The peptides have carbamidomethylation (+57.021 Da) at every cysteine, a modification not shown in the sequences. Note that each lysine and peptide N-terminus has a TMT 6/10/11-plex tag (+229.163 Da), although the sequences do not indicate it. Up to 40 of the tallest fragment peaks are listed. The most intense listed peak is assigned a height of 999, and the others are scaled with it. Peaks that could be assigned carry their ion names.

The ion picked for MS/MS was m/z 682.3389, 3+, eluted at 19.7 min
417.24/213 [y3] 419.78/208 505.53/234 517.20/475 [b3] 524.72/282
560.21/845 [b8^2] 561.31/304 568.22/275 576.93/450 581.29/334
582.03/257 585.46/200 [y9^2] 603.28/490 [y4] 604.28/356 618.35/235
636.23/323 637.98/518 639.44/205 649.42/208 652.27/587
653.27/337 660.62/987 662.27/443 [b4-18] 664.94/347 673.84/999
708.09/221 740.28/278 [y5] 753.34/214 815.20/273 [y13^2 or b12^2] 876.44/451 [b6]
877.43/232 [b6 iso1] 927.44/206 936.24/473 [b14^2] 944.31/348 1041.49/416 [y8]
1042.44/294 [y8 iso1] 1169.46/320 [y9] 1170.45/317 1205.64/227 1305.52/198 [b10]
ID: GETYPVQDDAHWLER
Certainty: 0.99
PTMs: only the fixed ones | Precursor mass error: +4.7 ppm | Matched intensity: 38% | Cleavages seen: 8 of 14 | From protein: Altronate oxidoreductase (uxaB, P0A6L8) | Organism: Escherichia coli | Neutral mass: 2043.995 Da | Specificity: one end was not made by the enzyme | Order not shown by the fragments: G1-T3, Y4-V6, D9-A10, L13-E14

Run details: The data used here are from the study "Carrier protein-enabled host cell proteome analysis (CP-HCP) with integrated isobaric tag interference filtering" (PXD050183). Material from Escherichia coli was analysed. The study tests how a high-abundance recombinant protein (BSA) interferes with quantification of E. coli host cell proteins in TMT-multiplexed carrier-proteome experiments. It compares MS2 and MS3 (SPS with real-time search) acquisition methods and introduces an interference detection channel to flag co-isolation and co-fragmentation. The protein sample was treated with trypsin for digestion. Measured on Orbitrap Fusion (CID). Fragments were measured at unit resolution, so match them within 0.5 m/z.